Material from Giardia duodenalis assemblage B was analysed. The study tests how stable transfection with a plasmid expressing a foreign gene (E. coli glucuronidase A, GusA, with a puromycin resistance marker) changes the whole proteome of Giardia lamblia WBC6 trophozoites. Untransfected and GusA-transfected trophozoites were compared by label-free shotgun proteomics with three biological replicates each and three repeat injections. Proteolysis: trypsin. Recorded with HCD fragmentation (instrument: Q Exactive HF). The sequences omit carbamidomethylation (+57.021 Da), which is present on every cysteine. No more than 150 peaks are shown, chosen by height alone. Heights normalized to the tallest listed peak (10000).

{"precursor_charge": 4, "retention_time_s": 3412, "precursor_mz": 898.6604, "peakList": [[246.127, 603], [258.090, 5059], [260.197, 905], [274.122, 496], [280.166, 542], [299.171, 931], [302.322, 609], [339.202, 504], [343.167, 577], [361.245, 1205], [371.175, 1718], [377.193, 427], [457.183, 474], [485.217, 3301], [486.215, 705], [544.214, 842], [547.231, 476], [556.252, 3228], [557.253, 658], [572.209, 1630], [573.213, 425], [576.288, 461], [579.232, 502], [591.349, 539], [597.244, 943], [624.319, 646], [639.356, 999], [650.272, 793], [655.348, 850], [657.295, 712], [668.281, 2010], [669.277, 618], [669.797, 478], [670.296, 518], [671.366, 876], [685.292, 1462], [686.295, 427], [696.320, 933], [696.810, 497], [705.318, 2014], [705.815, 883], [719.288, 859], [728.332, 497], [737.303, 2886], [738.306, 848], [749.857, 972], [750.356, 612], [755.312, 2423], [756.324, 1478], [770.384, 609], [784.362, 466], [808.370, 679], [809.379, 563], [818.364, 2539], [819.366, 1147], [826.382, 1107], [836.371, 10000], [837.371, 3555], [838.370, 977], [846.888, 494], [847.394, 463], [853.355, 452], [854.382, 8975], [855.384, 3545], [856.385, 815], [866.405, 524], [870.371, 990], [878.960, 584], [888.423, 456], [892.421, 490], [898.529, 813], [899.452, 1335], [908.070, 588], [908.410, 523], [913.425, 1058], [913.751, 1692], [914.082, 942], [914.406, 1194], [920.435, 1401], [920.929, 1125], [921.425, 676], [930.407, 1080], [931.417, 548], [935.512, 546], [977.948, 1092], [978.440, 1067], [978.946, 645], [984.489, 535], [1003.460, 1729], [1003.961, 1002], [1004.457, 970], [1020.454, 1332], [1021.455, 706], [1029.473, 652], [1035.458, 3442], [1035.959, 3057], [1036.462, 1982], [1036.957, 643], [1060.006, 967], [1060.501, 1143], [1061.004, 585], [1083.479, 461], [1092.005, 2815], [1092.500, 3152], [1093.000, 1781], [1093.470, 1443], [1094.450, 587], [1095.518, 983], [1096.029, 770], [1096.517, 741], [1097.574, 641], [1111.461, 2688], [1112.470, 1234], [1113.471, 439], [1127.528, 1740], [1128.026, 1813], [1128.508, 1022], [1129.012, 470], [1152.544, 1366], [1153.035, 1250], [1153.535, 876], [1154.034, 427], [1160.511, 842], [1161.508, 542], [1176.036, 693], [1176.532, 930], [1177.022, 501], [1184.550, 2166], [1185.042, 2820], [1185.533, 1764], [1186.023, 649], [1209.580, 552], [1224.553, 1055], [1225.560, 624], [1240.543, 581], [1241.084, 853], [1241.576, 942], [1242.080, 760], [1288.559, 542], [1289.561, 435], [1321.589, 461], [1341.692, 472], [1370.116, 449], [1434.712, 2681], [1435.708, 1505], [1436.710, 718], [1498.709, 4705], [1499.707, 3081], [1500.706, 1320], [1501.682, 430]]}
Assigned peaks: 260.197 y2, 361.245 y3, 655.348 y5, 770.384 y6, 930.407 y7, 1029.473 y8, 1160.511 y9, 1288.559 y10, 1498.709 y12, 749.857 y12^2, 846.888 y14^2, 920.435 y15^2, 977.948 y16^2, 1035.458 y17^2, 1092.005 y18^2, 728.332 y18^3, 1127.528 y19^2, 1184.550 y20^2, 1241.084 y21^2, 913.425 y23^3, 866.405 y30^4, 597.244 b5, 668.281 b6, 755.312 b7, 854.382 b8, 1111.461 b10, 1224.553 b11, 669.797 b12^2, 705.318 b13^2, 1152.544 b21^2, 246.127 y4-NH3^2, 591.349 y5-CH4SO, 1096.517 y9-CH4SO, 1434.712 y12-CH4SO, 1003.460 y17-CH4SO^2, 1060.006 y18-CH4SO^2, 1083.479 y18-NH3^2, 1095.518 y19-CH4SO^2, 1176.036 y20-NH3^2, 579.232 b5-H2O, 650.272 b6-H2O, 737.303 b7-H2O, 836.371 b8-H2O, 1094.450 b10-NH3, 547.231 b10-H2O^2, 696.320 b13-H2O^2, 696.810 b13-NH3^2, 826.382 a8, 258.090 int PC, 274.122 int CI, 299.171 int INA, 339.202 int PLQ, 371.175 int PCI, 457.183 int DFGH, 485.217 int PCIN, 556.252 int PCINA, 557.253 int PCINA 13C, 670.296 b12^2 13C, 705.815 b13^2 13C, 738.306 b7-H2O 13C, 750.356 y12^2 13C, 837.371 b8-H2O 13C, 838.370 b8-H2O 13C2, 847.394 y14^2 13C, 855.384 b8 13C, 856.385 b8 13C2, 913.751 y23^3 13C, 914.082 y23^3 13C2, 920.929 y15^2 13C, 921.425 y15^2 13C2, 931.417 y7 13C, 1003.961 y17-CH4SO^2 13C, 1004.457 y17-CH4SO^2 13C2, 1035.959 y17^2 13C, 1036.462 y17^2 13C2, 1036.957 y17^2 13C3, 1060.501 y18-CH4SO^2 13C, 1061.004 y18-CH4SO^2 13C2, 1092.500 y18^2 13C, 1093.000 y18^2 13C2, 1096.029 y19-CH4SO^2 13C, 1112.470 b10 13C, 1113.471 b10 13C2, 1128.026 y19^2 13C, 1153.035 b21^2 13C, 1153.535 b21^2 13C2, 1154.034 b21^2 13C3, 1161.508 y9 13C, 1176.532 y20-NH3^2 13C, 1185.042 y20^2 13C, 1185.533 y20^2 13C2, 1225.560 b11 13C, 1241.576 y21^2 13C, 1242.080 y21^2 13C2, 1289.561 y10 13C, 1435.708 y12-CH4SO 13C, 1436.710 y12-CH4SO 13C2, 1499.707 y12 13C, 1500.706 y12 13C2
Putative IDs:
#1 EMAQHASVPCINALDDFGHPLQMVCDFM(ox)TIK | good
#2 EMAQHASVPCINALDDFGHPLQM(ox)VCDFMTIK | speculative
Localization is not certain.
PTMs: oxidation on M28
Formula: C154H239N41O48S5
Calculated monoisotopic mass: 3590.6125 Da
Error: +0.0 ppm
Share of listed intensity explained: 79%
Bond coverage: 22 of 30
Protein match: ornithine carbamoyltransferase (QR46_4600, A0A132NMX2)
Organism: Giardia duodenalis
Neutral mass: 3590.612 Da